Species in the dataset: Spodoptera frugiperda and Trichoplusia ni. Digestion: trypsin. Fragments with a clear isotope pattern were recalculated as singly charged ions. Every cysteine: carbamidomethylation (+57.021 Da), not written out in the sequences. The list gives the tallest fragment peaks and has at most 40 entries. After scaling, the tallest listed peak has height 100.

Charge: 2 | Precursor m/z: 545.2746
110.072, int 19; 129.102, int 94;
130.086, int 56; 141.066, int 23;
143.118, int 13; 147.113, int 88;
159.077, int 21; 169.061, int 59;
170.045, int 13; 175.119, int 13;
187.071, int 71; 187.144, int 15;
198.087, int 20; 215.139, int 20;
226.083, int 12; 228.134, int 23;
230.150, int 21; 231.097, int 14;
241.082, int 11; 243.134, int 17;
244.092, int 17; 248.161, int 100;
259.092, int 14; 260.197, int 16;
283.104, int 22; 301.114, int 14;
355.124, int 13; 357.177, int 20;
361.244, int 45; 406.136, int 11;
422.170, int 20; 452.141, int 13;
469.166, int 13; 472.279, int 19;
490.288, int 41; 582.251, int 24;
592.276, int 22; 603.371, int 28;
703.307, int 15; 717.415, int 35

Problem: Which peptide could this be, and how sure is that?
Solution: EGGENLEITK - 0.99

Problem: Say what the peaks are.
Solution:
y1-H2O: 129.102
y1-NH3: 130.086
y1: 147.113
a2: 159.077
b2-H2O: 169.061
b2: 187.071
int. IT-CO: 187.144
int. IT: 215.139
b3-H2O: 226.083
int. NL: 228.134
y2-H2O: 230.150
int. LE: 243.134
b3: 244.092
y2: 248.161
int. GEN-H2O: 283.104
int. GEN: 301.114
b4-H2O: 355.124
int. ENL: 357.177
y3: 361.244
b5-H2O: 469.166
y4-H2O: 472.279
y4: 490.288
b6-H2O: 582.251
y5: 603.371
y6: 717.415

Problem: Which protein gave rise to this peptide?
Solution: SFRICE_010156 (SFRICE_010156, A0A2H1VU05, Spodoptera frugiperda), residues 703 to 712; the same sequence is also encoded elsewhere (other genes: 1).

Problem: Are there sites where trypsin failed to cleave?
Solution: No, none.

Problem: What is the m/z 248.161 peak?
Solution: The signal at m/z 248.161 is annotated y2: the last 2 residues (TK), charge 1+.